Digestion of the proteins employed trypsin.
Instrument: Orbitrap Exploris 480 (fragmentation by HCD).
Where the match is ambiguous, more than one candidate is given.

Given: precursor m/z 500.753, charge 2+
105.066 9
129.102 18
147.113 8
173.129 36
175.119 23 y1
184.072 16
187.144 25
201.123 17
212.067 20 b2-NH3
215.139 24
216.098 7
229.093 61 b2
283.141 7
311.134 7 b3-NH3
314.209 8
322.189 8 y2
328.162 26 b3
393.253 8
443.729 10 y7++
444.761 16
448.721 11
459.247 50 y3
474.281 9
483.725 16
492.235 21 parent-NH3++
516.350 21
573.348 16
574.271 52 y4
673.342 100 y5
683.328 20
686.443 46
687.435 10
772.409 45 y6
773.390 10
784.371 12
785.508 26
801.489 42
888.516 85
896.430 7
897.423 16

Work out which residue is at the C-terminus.
Arginine, R.

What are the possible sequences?
NNVVDHFR
Chance of being right: 99%

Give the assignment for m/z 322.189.
The annotation at m/z 322.189 is y2, which stands for the last 2 residues (FR), charge 1+.

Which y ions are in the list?
y1, y2, y3, y4, y5, y6 and y7.